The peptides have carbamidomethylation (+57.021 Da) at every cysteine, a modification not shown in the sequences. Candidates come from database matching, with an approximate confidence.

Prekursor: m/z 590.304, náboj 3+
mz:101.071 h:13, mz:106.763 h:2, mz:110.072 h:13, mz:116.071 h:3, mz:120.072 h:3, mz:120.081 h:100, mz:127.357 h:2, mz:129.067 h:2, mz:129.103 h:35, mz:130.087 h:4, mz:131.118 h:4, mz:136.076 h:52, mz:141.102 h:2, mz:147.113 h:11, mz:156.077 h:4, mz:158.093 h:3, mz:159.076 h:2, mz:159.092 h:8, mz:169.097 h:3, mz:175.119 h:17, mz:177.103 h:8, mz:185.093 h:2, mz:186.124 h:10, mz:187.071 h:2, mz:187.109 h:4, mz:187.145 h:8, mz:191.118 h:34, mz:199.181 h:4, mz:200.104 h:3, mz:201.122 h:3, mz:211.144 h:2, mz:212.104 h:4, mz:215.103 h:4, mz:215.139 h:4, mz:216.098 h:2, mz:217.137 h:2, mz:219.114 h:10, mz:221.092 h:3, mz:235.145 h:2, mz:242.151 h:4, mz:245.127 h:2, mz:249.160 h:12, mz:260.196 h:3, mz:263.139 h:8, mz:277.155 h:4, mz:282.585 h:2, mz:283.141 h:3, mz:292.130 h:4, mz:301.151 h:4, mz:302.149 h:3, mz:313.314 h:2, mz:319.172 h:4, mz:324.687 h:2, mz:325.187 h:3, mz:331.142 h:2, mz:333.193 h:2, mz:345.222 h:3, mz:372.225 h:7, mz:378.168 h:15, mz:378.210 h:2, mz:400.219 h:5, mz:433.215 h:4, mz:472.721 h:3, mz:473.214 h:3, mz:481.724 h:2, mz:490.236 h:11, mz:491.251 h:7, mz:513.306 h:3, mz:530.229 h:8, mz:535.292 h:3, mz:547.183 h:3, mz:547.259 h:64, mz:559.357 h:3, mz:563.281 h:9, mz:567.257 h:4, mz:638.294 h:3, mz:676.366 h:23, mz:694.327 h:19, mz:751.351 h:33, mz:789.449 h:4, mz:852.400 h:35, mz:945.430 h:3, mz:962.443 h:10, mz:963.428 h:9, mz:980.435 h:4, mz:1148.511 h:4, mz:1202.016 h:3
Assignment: GKDVYIIQTGFGGNGSR
Conf.: very high
Mods: none
Theoretical neutral mass: 1767.8904 Da
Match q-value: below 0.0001
Precursor neutral mass: 1767.890 Da
Fragment matches: 175.119 (y_1) | 319.172 (y_3) | 433.215 (y_4) | 490.236 (y_5) | 547.259 (y_6) | 694.327 (y_7) | 751.351 (y_8) | 852.400 (y_9) | 186.124 (b_2) | 301.151 (b_3) | 400.219 (b_4) | 563.281 (b_5) | 676.366 (b_6) | 789.449 (b_7) | 158.093 (y_1-NH3) | 245.127 (y_2-NH3) | 302.149 (y_3-NH3) | 473.214 (y_5-NH3) | 530.229 (y_6-NH3) | 962.443 (y_10-H2O) | 963.428 (y_10-NH3) | 481.724 (y_10-H2O(2+)) | 169.097 (b_2-NH3) | 283.141 (b_3-H2O) | 372.225 (a_4) | 159.076 (int. TG) | 187.109 (int. DV-CO) | 215.103 (int. DV) | 235.145 (int. VY-CO) | 242.151 (int. IQ) | 249.160 (int. YI-CO) | 263.139 (int. VY) | 277.155 (int. YI) | 378.168 (int. DVY) | 491.251 (int. DVYI) | 101.071 (immonium Q) | 120.081 (immonium F) | 136.076 (immonium Y)

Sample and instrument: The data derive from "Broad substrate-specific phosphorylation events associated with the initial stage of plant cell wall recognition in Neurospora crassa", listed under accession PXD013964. Source organism: Neurospora crassa. Sample details: strain: FGSC 2489; genotype: wild type; medium: Vogel's salts, pre-grown on 2% sucrose; treatment: D-galacturonic acid + L-rhamnose; dose: 1 mM each; time: 2 minute. The proteins had been digested by trypsin. Spectra were acquired on Q Exactive.